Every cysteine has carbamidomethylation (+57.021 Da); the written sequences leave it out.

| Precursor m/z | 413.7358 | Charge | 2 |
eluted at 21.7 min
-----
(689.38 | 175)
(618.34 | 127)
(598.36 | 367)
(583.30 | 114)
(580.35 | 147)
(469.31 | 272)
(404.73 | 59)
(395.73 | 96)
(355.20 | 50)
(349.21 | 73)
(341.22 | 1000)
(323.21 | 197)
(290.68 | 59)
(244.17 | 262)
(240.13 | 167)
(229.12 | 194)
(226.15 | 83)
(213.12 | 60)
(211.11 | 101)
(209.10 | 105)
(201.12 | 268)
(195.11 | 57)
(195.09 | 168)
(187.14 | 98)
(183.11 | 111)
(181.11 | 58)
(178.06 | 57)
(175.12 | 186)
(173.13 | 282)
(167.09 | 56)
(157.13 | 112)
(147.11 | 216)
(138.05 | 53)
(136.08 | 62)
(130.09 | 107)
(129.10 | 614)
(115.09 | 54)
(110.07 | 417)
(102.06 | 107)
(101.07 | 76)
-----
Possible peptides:
- [Formyl]-TVEKPPK: about even, 55%
- T[Formyl]VEKPPK: less likely, 30%
The site of the modification is ambiguous.
Peak annotations for the first candidate: a1 (102.06); y1-18 (129.10); y1-17 (130.09); y1 (147.11); internal PP (195.11); a2 (201.12); b2-18 (211.11); y2-18 (226.15); b2 (229.12); y2 (244.17); y5-18^2+ (290.68); y3-18 (323.21); y3 (341.22); y6^2+ (349.21); internal EKP (355.20); p-18^2+ (404.73); y4 (469.31); y5-18 (580.35); b5 (583.30); y5 (598.36)

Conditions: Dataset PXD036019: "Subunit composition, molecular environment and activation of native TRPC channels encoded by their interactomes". The study's record names Mus musculus and Rattus norvegicus. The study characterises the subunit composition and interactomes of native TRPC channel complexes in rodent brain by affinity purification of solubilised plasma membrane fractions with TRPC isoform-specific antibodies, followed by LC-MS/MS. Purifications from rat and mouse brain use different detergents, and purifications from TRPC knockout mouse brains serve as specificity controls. Sample details: material: brain plasma membrane-enriched fraction; genotype: TRPC1 knockout; treatment: affinity purification with anti-TRPC1 antibodies (1A+1B); extract: solubilised in ComplexioLyte CL-91. Proteins were subjected to digestion with trypsin.